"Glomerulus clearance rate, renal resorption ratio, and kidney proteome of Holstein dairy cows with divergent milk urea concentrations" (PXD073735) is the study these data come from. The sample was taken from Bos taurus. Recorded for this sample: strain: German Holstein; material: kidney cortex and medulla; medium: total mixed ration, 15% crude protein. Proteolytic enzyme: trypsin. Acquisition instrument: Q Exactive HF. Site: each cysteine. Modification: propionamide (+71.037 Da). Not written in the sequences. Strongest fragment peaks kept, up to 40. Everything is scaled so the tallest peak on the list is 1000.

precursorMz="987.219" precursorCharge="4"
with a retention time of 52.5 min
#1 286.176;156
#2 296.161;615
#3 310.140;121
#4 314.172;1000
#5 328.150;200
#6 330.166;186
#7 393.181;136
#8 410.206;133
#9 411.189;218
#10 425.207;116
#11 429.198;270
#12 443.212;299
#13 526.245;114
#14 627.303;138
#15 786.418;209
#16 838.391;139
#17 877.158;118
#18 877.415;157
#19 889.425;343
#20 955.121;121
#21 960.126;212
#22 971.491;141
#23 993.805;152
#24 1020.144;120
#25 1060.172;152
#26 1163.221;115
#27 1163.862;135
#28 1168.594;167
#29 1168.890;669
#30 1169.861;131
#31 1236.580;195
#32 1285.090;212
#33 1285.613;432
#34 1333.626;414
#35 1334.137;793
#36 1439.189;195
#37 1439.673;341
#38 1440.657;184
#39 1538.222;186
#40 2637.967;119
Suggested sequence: (+42.01)-ATVEPETTPTPNPPPTEEEKTESNQEVANPEHYIK
How sure: probable
Formula: C170H261N43O65; Bonds covered: 9 of 34; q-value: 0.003; Taxon: Bos taurus; Measured neutral mass: 3944.847 Da; Residues the ladder does not order: A1-V3, P5-T8, P9-T10, P11-N12, P15-V27, A28-N29, P30-K35
Fragment ions:
#1 286.176;156 = a3
#2 296.161;615 = b3-H2O
#3 310.140;121 = int. PET-H2O
#4 314.172;1000 = b3
#5 328.150;200 = int. PET
#6 330.166;186 = int. TVE
#7 393.181;136 = ?
#8 410.206;133 = ?
#9 411.189;218 = ?
#10 425.207;116 = b4-H2O
#11 429.198;270 = int. PETT
#12 443.212;299 = b4
#13 526.245;114 = ?
#14 627.303;138 = ?
#15 786.418;209 = y6
#16 838.391;139 = ?
#17 877.158;118 = ?
#18 877.415;157 = ?
#19 889.425;343 = y23+++
#20 955.121;121 = ?
#21 960.126;212 = ?
#22 971.491;141 = y8
#23 993.805;152 = ?
#24 1020.144;120 = ?
#25 1060.172;152 = ?
#26 1163.221;115 = ?
#27 1163.862;135 = ?
#28 1168.594;167 = ?
#29 1168.890;669 = ?
#30 1169.861;131 = ?
#31 1236.580;195 = y21++
#32 1285.090;212 = y22++
#33 1285.613;432 = ?
#34 1333.626;414 = y23++
#35 1334.137;793 = y23++ M+1
#36 1439.189;195 = y25++
#37 1439.673;341 = ?
#38 1440.657;184 = ?
#39 1538.222;186 = y27++
#40 2637.967;119 = ?